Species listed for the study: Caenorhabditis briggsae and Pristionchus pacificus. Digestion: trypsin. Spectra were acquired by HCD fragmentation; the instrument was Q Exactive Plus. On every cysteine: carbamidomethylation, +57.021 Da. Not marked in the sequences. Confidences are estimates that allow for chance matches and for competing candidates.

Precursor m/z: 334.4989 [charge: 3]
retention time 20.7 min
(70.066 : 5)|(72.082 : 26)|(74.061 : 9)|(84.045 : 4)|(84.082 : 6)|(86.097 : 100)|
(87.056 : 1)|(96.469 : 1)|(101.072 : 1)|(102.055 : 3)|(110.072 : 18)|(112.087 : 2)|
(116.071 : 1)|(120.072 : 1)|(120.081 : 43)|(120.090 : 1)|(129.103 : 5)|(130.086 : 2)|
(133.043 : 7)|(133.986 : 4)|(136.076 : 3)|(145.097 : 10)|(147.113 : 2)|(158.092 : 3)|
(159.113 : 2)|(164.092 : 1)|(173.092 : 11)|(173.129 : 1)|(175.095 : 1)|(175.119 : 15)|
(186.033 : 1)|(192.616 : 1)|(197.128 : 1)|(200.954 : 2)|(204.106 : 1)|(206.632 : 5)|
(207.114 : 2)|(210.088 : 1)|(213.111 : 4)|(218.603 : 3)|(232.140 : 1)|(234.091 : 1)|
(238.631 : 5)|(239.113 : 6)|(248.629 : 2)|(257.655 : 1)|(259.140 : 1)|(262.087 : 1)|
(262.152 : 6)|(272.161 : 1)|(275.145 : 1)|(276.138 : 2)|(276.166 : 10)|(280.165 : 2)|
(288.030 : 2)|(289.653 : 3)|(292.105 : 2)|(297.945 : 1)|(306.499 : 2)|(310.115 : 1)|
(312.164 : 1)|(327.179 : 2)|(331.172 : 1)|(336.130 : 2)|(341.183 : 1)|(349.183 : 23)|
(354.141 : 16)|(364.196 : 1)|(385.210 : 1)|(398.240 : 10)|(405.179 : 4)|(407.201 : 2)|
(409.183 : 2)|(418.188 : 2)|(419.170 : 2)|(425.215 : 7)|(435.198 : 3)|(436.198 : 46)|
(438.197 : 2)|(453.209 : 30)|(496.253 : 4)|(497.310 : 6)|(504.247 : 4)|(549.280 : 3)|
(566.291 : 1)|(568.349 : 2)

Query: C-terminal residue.
Arginine, written R.

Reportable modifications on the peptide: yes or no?
None to report.

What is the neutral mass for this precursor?
1000.475 Da, found by subtracting 1.00728 from the m/z and multiplying the difference by 3.

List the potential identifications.
HTDVICTR
Est. probability: 0.99

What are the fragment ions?
72.082  immonium V
74.061  immonium T
86.097  immonium L/I
110.072  immonium H
112.087  immonium R-NH3
133.043  immonium C(cam)
158.092  y1-NH3
175.119  y1
210.088  y3-NH3++
218.603  y3++
234.091  int CT-CO
239.113  b2
259.140  y2-NH3
262.087  int CT
275.145  y4++
276.166  y2
336.130  b3-H2O
354.141  b3
405.179  b7-H2O++
418.188  y3-H2O
419.170  y3-NH3
425.215  a4
435.198  b4-H2O
436.198  y3
453.209  b4
549.280  y4
566.291  b5
Likely co-fragmented peptide: TAVPGPK (2+, m/z 335.20): y1 147.113, b2 173.092, b3 272.161, y4 398.240, y5 497.310, y6 568.349